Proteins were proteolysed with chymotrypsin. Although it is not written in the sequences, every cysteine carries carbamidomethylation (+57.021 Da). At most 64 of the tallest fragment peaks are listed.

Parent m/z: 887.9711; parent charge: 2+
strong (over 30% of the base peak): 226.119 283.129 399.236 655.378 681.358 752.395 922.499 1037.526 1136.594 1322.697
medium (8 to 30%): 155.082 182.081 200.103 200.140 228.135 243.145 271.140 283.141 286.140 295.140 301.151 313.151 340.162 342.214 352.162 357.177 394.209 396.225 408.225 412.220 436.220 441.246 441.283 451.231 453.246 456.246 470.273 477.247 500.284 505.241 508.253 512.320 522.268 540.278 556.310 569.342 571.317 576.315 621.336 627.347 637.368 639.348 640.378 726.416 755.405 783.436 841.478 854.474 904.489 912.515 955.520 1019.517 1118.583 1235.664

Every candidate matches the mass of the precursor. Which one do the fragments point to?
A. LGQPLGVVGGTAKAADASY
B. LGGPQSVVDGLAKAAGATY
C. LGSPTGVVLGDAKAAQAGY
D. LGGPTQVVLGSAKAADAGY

Option B, LGGPQSVVDGLAKAAGATY. Matched b and y ions: 2 for A, 13 for B, 2 for C and 3 for D.

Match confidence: 0.99
Peak assignments:
182.081: y1
200.103: internal AAG
200.140: a3
228.135: b3
271.140: internal AAGA
283.129: y2
283.141: internal GPQ
286.140: internal DGL
295.140: internal PQS-H2O
301.151: internal AGAT
313.151: internal PQS
340.162: internal GGPQ
342.214: internal AKAA
357.177: internal DGLA
412.220: internal PQSV
436.220: b5-NH3
453.246: b5
522.268: b6-H2O
540.278: b6
621.336: b7-H2O
639.348: b7
681.358: y7
752.395: y8
904.489: y10-H2O
922.499: y10
1019.517: y11-H2O
1037.526: y11
1118.583: y12-H2O
1136.594: y12
1235.664: y13
1322.697: y14